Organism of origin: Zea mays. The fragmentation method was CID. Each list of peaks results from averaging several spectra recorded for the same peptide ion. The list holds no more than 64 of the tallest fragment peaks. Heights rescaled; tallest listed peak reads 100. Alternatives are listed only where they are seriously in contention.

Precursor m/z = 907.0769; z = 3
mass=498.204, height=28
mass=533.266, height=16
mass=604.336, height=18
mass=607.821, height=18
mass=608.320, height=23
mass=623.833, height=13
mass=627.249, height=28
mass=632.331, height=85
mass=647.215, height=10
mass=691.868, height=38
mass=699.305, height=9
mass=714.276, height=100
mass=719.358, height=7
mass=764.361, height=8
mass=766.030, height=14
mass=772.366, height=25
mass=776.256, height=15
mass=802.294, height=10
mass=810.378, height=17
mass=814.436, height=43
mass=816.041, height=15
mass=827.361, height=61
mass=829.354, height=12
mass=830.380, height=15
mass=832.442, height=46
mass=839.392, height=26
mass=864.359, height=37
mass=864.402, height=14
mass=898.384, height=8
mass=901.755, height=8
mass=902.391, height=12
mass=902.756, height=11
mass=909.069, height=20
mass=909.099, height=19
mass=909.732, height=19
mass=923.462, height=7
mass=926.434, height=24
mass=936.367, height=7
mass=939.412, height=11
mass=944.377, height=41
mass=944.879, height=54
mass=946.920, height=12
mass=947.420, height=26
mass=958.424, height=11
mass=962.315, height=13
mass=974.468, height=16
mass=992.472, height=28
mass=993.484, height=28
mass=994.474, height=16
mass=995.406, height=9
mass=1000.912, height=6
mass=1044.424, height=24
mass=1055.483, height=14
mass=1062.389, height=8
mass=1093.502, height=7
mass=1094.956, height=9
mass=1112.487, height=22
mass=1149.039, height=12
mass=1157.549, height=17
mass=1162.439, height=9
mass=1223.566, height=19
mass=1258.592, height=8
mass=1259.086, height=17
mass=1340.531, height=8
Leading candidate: GLFSQVSIC[Carbamidomethyl]PTC[Carbamidomethyl]AGEGEVISEYC[Carbamidomethyl]R
Confidence: almost certain, 99%
Explained intensity: 56%
Marked peaks: 498.204 -> y3; 533.266 -> b5; 604.336 -> a6; 627.249 -> y4; 632.331 -> b6; 714.276 -> y5; 719.358 -> b7; 814.436 -> b8-18; 827.361 -> y6; 832.442 -> b8; 864.359 -> y15(2+); 926.434 -> y7; 944.377 -> y16(2+); 944.879 -> y16(2+) M+1; 974.468 -> b9-18; 992.472 -> b9; 993.484 -> b9 M+1; 994.474 -> b9 M+2; 1000.912 -> y17(2+); 1044.424 -> y18(2+); 1055.483 -> y8; 1112.487 -> y9